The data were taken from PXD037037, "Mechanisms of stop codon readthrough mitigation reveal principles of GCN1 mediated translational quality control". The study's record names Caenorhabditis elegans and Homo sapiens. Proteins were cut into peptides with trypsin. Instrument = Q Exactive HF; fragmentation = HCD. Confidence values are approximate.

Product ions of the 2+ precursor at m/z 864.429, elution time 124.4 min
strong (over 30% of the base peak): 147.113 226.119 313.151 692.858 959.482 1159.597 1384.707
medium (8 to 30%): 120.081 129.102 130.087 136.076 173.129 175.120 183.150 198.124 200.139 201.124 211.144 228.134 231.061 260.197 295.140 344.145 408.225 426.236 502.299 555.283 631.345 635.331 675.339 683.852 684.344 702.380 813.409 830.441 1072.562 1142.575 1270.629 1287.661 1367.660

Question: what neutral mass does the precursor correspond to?
It is 1726.843 Da, since (m/z − 1.00728) × 2 gives that value.

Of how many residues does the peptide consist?
Its length is 15 residues.

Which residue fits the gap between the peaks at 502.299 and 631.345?
A residue mass of 129.043, that of glutamate (E), matches the observed gap of 129.046.

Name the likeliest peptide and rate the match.
DDIPQSLEQAENQLK
Probability correct: 0.99

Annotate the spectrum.
129.10 y(1)-H2O, 130.09 y(1)-NH3, 147.11 y(1), 173.13 int(SL-CO), 183.15 int(IP-CO), 198.12 int(PQ-CO), 201.12 int(SL), 211.14 int(IP), 226.12 int(PQ), 231.06 b(2), 260.20 y(2), 295.14 int(PQS-H2O), 313.15 int(PQS), 344.15 b(3), 426.24 int(IPQS), 502.30 y(4), 631.35 y(5), 635.33 y(11)-H2O^2, 683.85 y(12)-H2O^2, 684.34 y(12)-NH3^2, 692.86 y(12)^2, 702.38 y(6), 813.41 y(7)-NH3, 830.44 y(7), 959.48 y(8), 1072.56 y(9), 1142.58 y(10)-NH3, 1159.60 y(10), 1270.63 y(11)-NH3, 1287.66 y(11), 1384.71 y(12)

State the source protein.
Spectrin beta chain (unc-70, E0AHA7, Caenorhabditis elegans), residues 1254 to 1268.